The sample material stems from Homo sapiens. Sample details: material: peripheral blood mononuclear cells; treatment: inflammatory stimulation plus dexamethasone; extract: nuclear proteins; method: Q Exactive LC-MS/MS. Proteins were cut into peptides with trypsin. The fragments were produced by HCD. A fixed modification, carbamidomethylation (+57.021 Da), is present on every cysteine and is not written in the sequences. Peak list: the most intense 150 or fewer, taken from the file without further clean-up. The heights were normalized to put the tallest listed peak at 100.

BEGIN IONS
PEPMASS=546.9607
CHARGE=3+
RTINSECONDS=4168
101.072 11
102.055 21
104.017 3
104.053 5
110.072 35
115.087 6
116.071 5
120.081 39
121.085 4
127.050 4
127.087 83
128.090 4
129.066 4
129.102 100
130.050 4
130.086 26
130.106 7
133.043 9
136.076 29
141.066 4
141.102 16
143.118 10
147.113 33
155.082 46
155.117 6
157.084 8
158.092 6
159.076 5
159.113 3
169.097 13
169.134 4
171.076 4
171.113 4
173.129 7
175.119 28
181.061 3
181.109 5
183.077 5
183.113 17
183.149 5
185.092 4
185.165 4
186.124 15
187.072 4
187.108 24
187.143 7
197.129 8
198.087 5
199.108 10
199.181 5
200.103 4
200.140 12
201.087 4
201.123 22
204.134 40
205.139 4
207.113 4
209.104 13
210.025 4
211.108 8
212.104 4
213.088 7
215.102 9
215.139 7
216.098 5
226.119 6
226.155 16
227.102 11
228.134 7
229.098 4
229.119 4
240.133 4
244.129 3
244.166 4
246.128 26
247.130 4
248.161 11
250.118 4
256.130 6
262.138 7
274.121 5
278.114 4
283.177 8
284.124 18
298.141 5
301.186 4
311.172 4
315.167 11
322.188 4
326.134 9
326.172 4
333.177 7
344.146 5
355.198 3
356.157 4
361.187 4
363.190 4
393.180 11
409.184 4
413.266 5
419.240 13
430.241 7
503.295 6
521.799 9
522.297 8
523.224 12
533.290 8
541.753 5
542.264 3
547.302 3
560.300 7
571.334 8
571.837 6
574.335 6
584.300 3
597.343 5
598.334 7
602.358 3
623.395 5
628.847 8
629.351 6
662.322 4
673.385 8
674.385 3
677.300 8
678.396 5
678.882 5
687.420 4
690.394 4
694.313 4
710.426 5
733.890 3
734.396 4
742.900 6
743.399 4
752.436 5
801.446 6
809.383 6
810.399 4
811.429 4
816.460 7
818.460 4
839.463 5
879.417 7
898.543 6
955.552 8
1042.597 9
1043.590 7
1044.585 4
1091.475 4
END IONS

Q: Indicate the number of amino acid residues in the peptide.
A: It has 16 residues.

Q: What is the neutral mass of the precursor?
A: Applying (m/z − 1.00728) × 3 yields 1637.860 Da.

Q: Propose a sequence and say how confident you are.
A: GPEVDVSGPKLNIEGK (confident, 99%)

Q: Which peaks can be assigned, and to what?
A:
  102.055 imm E
  127.087 a2
  128.090 a2 M+1
  129.102 y1-H2O
  130.086 y1-NH3
  130.106 y1-H2O M+1
  147.113 y1
  155.082 b2
  186.124 y2-H2O
  187.108 y2-NH3
  204.134 y2
  205.139 y2 M+1
  226.119 internal VSG-H2O
  244.129 internal VSG
  256.130 a3
  283.177 internal GPK
  284.124 b3
  315.167 y3-H2O
  326.134 internal EVD-H2O
  326.172 internal PEV
  333.177 y3
  344.146 internal EVD
  521.799 y10++
  522.297 y10++ M+1
  560.300 y5
  571.334 y11++
  571.837 y11++ M+1
  628.847 y12++
  629.351 y12++ M+1
  673.385 y6
  674.385 y6 M+1
  733.890 y14-H2O++
  734.396 y14-NH3++
  742.900 y14++
  743.399 y14++ M+1
  898.543 y8
  955.552 y9
  1042.597 y10

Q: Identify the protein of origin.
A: Neuroblast differentiation-associated protein AHNAK (AHNAK, Q09666), residues 3331 to 3346.